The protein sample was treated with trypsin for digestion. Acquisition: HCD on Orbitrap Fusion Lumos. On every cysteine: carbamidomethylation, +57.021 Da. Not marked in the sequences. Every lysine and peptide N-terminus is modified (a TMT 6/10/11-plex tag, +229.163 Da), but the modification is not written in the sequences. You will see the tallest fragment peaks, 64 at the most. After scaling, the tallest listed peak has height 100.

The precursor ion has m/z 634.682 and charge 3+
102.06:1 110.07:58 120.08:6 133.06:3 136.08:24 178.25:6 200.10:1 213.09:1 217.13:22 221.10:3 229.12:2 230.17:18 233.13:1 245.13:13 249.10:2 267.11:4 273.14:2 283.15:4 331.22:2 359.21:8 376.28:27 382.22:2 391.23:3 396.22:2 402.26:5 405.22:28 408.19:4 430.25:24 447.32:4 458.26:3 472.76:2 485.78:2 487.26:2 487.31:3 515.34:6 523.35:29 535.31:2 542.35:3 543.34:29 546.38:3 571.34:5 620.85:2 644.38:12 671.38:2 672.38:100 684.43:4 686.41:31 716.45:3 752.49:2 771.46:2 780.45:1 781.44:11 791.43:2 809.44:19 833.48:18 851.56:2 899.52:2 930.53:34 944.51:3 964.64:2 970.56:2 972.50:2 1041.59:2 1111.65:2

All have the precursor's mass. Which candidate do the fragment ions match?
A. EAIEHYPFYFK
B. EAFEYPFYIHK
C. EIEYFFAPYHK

Answer: A (EAIEHYPFYFK). The matched b and y ions number 12 for A, 3 for B and 2 for C.

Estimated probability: 0.99
Peak annotations: y1 (376.28), y2 (523.35), y3 (686.41), y4 (833.48), y5 (930.53), b1 (359.21), b2 (430.25), b3 (543.34), b4 (672.38), b5 (809.44), b5^2 (405.22), b6 (972.50), b5-H2O (791.43), b5-H2O^2 (396.22), a1 (331.22), a2 (402.26), a3 (515.34), a4 (644.38), a5 (781.44), a6 (944.51), PF-CO internal (217.13), PF internal (245.13), EH-H2O internal (249.10), EH internal (267.11), YPF internal (408.19), imm. E (102.06), imm. H (110.07), imm. F (120.08), imm. Y (136.08), cleaved tag (230.17)